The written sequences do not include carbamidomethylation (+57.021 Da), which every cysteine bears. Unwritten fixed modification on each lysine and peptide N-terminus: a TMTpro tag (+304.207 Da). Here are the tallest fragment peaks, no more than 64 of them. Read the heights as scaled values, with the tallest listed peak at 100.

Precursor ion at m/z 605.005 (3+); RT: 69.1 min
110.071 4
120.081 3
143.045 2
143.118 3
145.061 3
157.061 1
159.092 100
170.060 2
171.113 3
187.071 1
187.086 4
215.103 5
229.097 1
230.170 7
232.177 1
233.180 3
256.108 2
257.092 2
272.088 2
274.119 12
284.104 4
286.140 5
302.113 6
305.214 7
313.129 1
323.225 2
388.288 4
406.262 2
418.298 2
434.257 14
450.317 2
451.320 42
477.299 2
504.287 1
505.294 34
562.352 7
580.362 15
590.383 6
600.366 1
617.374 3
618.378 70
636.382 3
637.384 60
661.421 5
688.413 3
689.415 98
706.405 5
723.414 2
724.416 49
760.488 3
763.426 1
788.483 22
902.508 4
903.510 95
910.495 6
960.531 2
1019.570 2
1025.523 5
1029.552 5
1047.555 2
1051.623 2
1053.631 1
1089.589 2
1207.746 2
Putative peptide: EALAVDWSGEK
Probability: 99%
Modified residues: only the fixed ones
Chemical formula: C69[13C]14H131N15[15N]4O25
Explained intensity: 89%
Bonds covered: 10 of 10
Observed mass: 1811.993 Da
Order not shown by the fragments: none
Ions assigned:
- internal-AV-CO, 143.118
- internal-SG, 145.061
- immonium W, 159.092
- internal-AV, 171.113
- internal-GE, 187.071
- internal-VD, 215.103
- internal-WS-H2O, 256.108
- internal-WS, 274.119
- internal-AVD, 286.140
- internal-DW, 302.113
- intact tag, 305.214
- a1, 406.262
- b1, 434.257
- y1, 451.320
- a2, 477.299
- b2, 505.294
- y2-H2O, 562.352
- y2, 580.362
- a3, 590.383
- b3-H2O, 600.366
- b3, 618.378
- y3, 637.384
- a4, 661.421
- b4, 689.415
- y4-H2O, 706.405
- y4, 724.416
- a5, 760.488
- b5, 788.483
- b6, 903.510
- y5, 910.495
- y6, 1025.523
- b7, 1089.589

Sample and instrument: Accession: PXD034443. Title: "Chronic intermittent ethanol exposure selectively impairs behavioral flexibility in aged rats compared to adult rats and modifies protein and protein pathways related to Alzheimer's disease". Source species: Rattus norvegicus. Sample details: material: hippocampus; time: young adult (8 weeks old at start); tmt mix: ethanol gavage and water gavage rats; fraction: 23. Digestion enzyme: trypsin. Mass spectrometer: Q Exactive HF.